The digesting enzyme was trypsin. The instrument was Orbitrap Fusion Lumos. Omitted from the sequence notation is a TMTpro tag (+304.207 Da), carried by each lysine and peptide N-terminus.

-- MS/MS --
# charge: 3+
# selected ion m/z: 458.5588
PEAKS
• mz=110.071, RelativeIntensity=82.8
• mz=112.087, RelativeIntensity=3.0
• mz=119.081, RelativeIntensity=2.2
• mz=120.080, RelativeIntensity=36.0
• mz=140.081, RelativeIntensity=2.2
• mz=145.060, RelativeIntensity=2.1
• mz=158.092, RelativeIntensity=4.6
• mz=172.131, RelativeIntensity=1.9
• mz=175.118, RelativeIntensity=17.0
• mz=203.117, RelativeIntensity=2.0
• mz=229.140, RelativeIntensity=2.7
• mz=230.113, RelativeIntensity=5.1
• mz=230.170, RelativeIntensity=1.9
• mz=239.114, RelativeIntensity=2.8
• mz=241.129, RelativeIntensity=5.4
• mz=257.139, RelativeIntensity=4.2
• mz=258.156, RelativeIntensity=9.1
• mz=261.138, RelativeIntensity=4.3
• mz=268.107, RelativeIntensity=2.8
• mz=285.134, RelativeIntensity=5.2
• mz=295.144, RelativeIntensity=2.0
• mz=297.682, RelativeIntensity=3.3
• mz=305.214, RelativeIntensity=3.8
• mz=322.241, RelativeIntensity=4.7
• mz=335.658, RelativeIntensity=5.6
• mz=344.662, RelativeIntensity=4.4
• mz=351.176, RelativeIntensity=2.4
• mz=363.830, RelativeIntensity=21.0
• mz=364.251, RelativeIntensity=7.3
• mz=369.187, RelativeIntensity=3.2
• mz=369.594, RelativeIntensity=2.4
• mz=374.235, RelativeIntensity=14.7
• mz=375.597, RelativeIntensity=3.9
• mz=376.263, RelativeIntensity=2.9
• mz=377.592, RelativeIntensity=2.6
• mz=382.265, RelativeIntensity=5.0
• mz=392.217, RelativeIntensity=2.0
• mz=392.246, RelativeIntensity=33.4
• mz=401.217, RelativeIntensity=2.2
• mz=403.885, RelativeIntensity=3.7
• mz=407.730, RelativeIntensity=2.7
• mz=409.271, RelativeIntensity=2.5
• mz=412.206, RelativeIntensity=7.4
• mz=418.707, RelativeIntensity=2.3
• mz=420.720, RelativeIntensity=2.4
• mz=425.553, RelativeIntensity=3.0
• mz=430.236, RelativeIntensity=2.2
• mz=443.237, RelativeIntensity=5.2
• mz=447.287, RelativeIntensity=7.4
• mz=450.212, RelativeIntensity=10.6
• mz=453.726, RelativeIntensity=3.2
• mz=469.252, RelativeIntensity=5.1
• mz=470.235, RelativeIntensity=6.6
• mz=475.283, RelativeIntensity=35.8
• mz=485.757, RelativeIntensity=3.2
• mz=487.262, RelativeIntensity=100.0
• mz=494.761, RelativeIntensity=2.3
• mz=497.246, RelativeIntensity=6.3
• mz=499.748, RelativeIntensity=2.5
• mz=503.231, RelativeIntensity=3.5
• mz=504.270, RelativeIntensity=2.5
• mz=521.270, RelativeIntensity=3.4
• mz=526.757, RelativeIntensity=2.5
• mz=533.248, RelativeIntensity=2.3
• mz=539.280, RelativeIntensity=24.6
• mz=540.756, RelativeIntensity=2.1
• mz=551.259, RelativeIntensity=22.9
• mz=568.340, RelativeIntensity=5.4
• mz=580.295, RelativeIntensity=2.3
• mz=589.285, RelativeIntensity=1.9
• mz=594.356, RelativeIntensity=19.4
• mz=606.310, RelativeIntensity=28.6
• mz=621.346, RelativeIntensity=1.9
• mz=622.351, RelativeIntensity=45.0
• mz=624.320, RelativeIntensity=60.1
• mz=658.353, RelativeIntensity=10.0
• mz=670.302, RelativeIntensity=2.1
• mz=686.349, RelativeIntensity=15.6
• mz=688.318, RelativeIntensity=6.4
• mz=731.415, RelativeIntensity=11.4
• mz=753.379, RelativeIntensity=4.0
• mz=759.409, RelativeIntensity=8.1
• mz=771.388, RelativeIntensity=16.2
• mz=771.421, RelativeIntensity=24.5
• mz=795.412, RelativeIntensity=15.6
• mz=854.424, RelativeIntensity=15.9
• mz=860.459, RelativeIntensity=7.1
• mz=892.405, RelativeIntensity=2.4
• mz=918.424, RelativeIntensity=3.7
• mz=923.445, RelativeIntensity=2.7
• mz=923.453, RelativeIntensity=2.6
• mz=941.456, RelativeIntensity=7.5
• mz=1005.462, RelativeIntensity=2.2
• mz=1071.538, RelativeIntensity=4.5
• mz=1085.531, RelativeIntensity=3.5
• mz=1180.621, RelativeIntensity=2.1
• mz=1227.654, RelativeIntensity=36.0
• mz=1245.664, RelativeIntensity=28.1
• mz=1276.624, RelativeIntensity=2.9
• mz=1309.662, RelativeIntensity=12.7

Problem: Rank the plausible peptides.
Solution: SM(+15.99)FHTQM(+15.99)R 0.99

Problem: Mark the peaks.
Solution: 487.262 y4-CH4SO; 110.071 immonium H; 624.320 y5-CH4SO; 622.351 b3-CH4SO; 120.080 immonium F; 475.283 b2-CH4SO; 392.246 b1; 539.280 b2; 551.259 y4; 175.118 y1; 771.388 y6-CH4SO; 686.349 b3; 450.212 y3; 658.353 a3; 258.156 y2-CH4SO; 759.409 b4-CH4SO; 412.206 b4++; 364.251 a1; 860.459 b5-CH4SO; 688.318 y5; 335.658 y5-H2O++; 230.113 y5+++; 158.092 y1-NH3; 344.662 y5++; 305.214 intact tag; 918.424 y7-CH4SO; 521.270 b2-H2O; 453.726 b5-H2O++; 112.087 immonium R-NH3; 526.757 b6++; 533.248 y4-H2O; 670.302 y5-H2O